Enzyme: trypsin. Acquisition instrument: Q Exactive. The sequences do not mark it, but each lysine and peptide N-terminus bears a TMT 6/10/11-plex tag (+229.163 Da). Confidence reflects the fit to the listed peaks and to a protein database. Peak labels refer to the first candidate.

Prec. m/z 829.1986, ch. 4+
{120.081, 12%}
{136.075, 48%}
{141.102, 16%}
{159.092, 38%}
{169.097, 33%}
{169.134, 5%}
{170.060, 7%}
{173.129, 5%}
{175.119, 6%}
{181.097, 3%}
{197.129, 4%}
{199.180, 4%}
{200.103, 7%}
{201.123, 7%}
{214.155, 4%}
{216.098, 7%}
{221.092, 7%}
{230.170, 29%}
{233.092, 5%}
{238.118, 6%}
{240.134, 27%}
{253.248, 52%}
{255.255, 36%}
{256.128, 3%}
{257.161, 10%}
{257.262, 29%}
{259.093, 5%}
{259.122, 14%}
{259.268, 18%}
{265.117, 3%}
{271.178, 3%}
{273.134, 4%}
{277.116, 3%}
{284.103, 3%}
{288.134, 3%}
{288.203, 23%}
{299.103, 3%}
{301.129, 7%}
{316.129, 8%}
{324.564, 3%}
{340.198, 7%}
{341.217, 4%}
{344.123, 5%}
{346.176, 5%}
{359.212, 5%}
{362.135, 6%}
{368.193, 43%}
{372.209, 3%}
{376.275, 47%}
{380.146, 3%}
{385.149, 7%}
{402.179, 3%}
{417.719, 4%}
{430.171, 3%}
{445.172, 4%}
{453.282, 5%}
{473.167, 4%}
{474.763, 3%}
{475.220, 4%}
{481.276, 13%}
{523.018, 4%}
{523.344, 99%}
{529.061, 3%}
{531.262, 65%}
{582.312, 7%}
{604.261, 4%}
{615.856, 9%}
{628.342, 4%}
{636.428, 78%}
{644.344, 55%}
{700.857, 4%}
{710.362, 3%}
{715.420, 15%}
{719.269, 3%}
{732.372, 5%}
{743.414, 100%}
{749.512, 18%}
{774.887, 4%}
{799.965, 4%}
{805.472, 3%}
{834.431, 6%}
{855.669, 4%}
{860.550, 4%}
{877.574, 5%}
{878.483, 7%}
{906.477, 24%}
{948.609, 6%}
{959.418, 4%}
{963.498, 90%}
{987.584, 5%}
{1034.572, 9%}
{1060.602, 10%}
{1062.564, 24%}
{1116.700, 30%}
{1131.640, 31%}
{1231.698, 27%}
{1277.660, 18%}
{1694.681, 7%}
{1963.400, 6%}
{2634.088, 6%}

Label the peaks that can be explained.
376.275 -> y1, 523.344 -> y2, 636.428 -> y3, 749.512 -> y4, 877.574 -> y5, 948.609 -> y6, 1116.700 -> y8, 359.212 -> b1, 531.262 -> b3, 644.344 -> b4, 743.414 -> b5, 906.477 -> b6, 963.498 -> b7, 1062.564 -> b8, 1277.660 -> b10, 860.550 -> y5-NH3, 715.420 -> a5, 878.483 -> a6, 1034.572 -> a8, 141.102 -> internal PA-CO, 169.097 -> internal PA, 173.129 -> internal VT-CO, 200.103 -> internal AQ, 201.123 -> internal VT, 216.098 -> internal TN, 221.092 -> internal YG, 240.134 -> internal PAA, 259.093 -> internal EE, 273.134 -> internal NW-CO, 288.134 -> internal WE-CO, 301.129 -> internal NW, 316.129 -> internal WE, 362.135 -> internal EYS-H2O, 368.193 -> internal PAAQ, 380.146 -> internal EYS, 402.179 -> internal TNW, 430.171 -> internal NWE, 445.172 -> internal WEE, 481.276 -> internal PAAQI, 120.081 -> imm. F, 136.075 -> imm. Y, 159.092 -> imm. W, 230.170 -> tag ion

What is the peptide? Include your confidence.
EGDLVYGVTNWEEYSLIPAAQIIFK (confidence 0.99)